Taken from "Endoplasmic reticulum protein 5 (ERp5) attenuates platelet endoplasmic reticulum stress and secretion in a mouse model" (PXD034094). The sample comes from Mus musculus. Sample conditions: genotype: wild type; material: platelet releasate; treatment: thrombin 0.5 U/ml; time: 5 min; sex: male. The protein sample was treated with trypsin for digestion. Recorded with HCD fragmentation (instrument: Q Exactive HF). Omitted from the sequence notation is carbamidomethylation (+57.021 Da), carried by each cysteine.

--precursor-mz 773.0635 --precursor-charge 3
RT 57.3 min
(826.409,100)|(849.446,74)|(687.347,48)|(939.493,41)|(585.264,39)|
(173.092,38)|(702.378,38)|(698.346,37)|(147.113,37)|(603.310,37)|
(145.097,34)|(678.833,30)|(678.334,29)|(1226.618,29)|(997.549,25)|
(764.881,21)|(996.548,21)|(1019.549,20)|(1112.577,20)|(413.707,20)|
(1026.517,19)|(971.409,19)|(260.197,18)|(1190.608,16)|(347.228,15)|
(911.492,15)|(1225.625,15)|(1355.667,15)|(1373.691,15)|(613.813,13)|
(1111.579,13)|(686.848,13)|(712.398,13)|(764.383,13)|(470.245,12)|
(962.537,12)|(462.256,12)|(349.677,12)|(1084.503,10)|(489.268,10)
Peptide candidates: {"RPDSELQLSTGNGLFVNNDLK": 0.99}
Elemental formula: C99H161N29O35
Backbone bonds with an ion: 14 of 20
Measured neutral mass: 2316.169 Da
Peptide ends: one end was not made by the enzyme
Order not fixed by the main ion series: R1-E5, G11-N12, N18-D19
Peak labels: y1 (147.113), y2 (260.197), y4 (489.268), y5 (603.310), y6 (702.378), y7 (849.446), y8 (962.537), y9 (1019.549), y11 (1190.608), b5 (585.264), b6 (698.346), b6 2+ (349.677), b7 (826.409), b7 2+ (413.707), b8 (939.493), b8 2+ (470.245), b9 (1026.517), b13 (1355.667), b13 2+ (678.334), a8 (911.492), b13 2+ isotope (678.833)